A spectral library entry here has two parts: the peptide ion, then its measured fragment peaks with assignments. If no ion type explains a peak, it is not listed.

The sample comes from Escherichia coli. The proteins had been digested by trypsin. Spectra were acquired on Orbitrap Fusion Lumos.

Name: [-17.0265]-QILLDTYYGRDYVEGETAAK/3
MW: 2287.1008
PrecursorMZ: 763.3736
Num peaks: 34
197.128 89 a2
200.139 51 y2-18
201.123 85 y2-17
217.082 54 internal DT
218.150 250 y2
229.118 113 internal LD
289.187 144 y3
310.212 77 a3
312.155 57 internal LDT-18
330.166 63 internal LDT
338.207 473 b3
342.202 182 internal LLD
390.234 208 y4
423.297 60 a4
451.291 125 b4
576.299 251 y6
648.315 162 y12^2+
649.356 79 b6-18
667.366 97 b6
687.331 55 y7-18
705.342 335 y7
729.847 361 y13^2+
804.410 155 y8
811.378 330 y14^2+
852.898 57 y15-18^2+
861.903 560 y15^2+
910.411 256 y16-18^2+
919.415 999 y16^2+
966.954 74 y17-18^2+
967.460 112 y17-18^2+ isotope
975.959 301 y17^2+
1082.502 57 y10
1321.644 105 b11
1484.706 70 b12
ID confidence: 0.99

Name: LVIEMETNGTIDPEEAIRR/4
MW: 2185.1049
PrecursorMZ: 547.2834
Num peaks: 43
175.119 49 y1
185.092 22 internal DP-28
185.165 385 a2
187.144 22 internal TI-28
213.087 20 internal DP
213.160 175 b2
215.139 107 internal TI
216.098 25 internal TN
233.096 45 internal EM-28
243.134 172 internal IE
261.091 56 internal EM
273.120 25 internal TNG
322.696 41 y5^2+
326.244 28 b3
342.202 26 internal VIE
374.175 38 internal IEM
427.230 31 y7-17^2+
435.744 999 y7^2+
455.287 53 b4
493.258 159 y8^2+
503.217 25 internal IEME
549.800 211 y9^2+
586.327 28 b5
600.323 77 y10^2+
619.829 65 y11-18^2+
628.834 195 y11^2+
676.850 47 y12-18^2+
677.345 60 y12-17^2+
685.856 99 y12^2+
696.369 30 internal PEEAIR
715.373 23 b6
727.375 77 y13-18^2+
727.872 104 y13-17^2+
736.380 63 y13^2+
791.895 67 y14-18^2+
800.901 25 y14^2+
853.453 38 y7-17
857.415 82 y15-18^2+
866.420 47 y15^2+
866.923 65 y15^2+ isotope
870.481 140 y7
913.428 21 b8-17
921.936 36 y16-18^2+
ID confidence: 0.99

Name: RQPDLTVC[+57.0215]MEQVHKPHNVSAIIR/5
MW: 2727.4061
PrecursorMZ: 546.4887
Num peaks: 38
173.128 104 internal TV-28
175.119 51 y1
201.123 63 internal TV
213.087 58 internal PD
264.083 59 internal C[+57.0215]M-28
266.161 44 internal HK
285.167 155 b2
292.078 48 internal C[+57.0215]M
347.187 63 b6-18^2+
356.192 137 b6^2+
421.120 57 internal C[+57.0215]ME
497.246 515 b4
503.793 101 y9^2+
542.887 89 precursor-18^5+
543.087 186 precursor-17^5+
543.288 72 precursor-17^5+ isotope
559.356 238 y5
567.841 106 y10^2+
586.986 147 y15^3+
587.320 198 y15^3+ isotope
610.330 430 b5
636.371 105 y11^2+
636.872 116 y11^2+ isotope
640.329 999 y16^3+
658.423 72 y6
673.352 434 y17^3+
685.905 94 y12^2+
693.367 267 b6-18
707.036 106 y18^3+
707.369 150 y18^3+ isotope
711.378 313 b6
741.424 84 y13-17^2+
772.470 71 y7
810.446 78 b7
814.455 128 y14^2+
879.976 150 y15^2+
959.990 124 y16^2+
1006.580 190 y9
ID confidence: 0.99

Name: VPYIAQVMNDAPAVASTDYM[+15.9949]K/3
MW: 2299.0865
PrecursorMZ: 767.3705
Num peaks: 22
197.128 207 b2
268.166 510 internal PAV
360.192 200 b3
361.118 207 internal MND
457.211 236 y3
544.313 200 b5
549.761 280 y10^2+
573.303 289 internal PYIAQ
672.371 956 b6
673.287 219 y5
696.321 370 y6-64
760.319 474 y6
771.439 999 b7
831.355 842 y7
866.425 304 y8-64
902.482 246 b8
930.423 472 y8
1001.461 286 y9
1034.514 510 y10-64
1098.513 593 y10
1131.549 303 b10
1202.586 484 b11
ID confidence: 0.99